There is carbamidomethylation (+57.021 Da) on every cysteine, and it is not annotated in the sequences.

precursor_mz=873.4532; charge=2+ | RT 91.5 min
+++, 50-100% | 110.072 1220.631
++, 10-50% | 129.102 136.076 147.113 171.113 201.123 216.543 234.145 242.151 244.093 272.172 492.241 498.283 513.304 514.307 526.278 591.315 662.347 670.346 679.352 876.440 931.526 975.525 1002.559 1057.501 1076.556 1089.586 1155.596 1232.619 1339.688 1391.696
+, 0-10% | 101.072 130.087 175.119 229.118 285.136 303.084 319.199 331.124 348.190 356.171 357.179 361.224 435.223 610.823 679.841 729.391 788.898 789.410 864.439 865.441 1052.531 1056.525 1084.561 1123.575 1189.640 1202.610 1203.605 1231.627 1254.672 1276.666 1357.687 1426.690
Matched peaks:
- H immonium, 110.07
- y1-H2O, 129.10
- y1-NH3, 130.09
- Y immonium, 136.08
- y1, 147.11
- b2, 171.11
- y2, 234.15
- b3, 242.15
- internal-FH, 285.14
- y3, 348.19
- internal-AFH, 356.17
- y4, 435.22
- y5, 492.24
- a5, 498.28
- b5, 526.28
- y6, 591.32
- y13++, 610.82
- y7, 662.35
- y14-H2O++, 670.35
- y14++, 679.35
- p-H2O++, 864.44
- y11, 1052.53
- b11, 1084.56
- y12, 1123.58
- b12, 1155.60
- y13-H2O, 1202.61
- y13-NH3, 1203.61
- y13, 1220.63
- b13, 1254.67
- y14-H2O, 1339.69
- y14, 1357.69
Proposed sequence: AVAFHPAGGLYAVGSNSK (confident)
Modifications: none | Chemical formula: C79H120N22O23 | Calculated monoisotopic mass: 1744.8897 Da | Precursor error: +1.2 ppm | Explained intensity: 55% | Species: Homo sapiens | Order not fixed by the main ion series: A1-V2, G8-Y11

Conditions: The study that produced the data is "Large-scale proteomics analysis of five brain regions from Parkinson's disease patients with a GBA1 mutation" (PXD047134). Species sampled: Homo sapiens. Recorded for this sample: material: brain tissue; clinical group: idiopathic Parkinson's disease. The digest was prepared with trypsin. The peptide ions were fragmented by HCD; the mass spectrometer was Q Exactive HF.